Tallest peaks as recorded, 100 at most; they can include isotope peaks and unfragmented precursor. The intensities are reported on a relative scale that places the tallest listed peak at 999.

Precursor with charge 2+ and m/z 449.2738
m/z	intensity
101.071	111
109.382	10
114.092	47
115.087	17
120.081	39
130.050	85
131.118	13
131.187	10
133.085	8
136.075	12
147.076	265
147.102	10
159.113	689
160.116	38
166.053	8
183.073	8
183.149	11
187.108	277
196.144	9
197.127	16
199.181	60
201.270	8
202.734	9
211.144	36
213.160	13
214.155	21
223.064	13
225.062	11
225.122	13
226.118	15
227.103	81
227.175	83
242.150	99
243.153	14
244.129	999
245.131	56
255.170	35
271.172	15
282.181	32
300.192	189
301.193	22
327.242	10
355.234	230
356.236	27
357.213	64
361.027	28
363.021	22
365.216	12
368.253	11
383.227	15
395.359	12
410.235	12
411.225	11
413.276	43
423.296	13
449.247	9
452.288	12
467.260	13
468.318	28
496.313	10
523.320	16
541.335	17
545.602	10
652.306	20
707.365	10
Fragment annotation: immonium Q at 101.071; y1-NH3 at 130.050; y1 at 147.076; a2 at 159.113; a2 isotope at 160.116; int. LP-CO at 183.149; b2 at 187.108; int. LL-CO at 199.181; int. LP at 211.144; int. VL at 213.160; int. LQ-CO at 214.155; y2-H2O at 226.118; y2-NH3 at 227.103; int. LL at 227.175; int. LQ at 242.150; int. LQ isotope at 243.153; y2 at 244.129; y2 isotope at 245.131; b3-H2O at 282.181; b3 at 300.192; b3 isotope at 301.193; int. LLQ at 355.234; int. LLQ isotope at 356.236; y3 at 357.213; b4 at 413.276; int. LQLP at 452.288; y4-H2O at 467.260; int. LLQL at 468.318; b5-H2O at 523.320; b5 at 541.335
Likeliest peptide: SVLLQLPQ 99%
Mods: none; Calculated mass: 896.5331 Da; Source protein: Prohibitin 1 (PHB1, P35232); Species: Homo sapiens; Precursor neutral mass: 896.533 Da; Termini: one end was not made by the enzyme; Stretches of unproven order: S1-V2

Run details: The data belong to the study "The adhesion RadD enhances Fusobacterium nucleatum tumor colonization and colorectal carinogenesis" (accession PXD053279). The sample was prepared from Homo sapiens. The study asks which human colorectal cancer cell surface receptor binds the Fusobacterium nucleatum adhesin RadD. Biotinylated membrane proteins from wild type or radD-deleted F. nucleatum were immobilised on streptavidin resin as bait and incubated with HCT116 cell membrane proteins. The bound proteins were then identified by mass spectrometry. Conditions of this sample: strain: HCT116 (prey membrane proteins); material: streptavidin pull-down eluate; genotype: wild type F. nucleatum bait; treatment: bait: biotinylated F. nucleatum membrane proteins. Digested with trypsin. Measured on Q Exactive HF (HCD).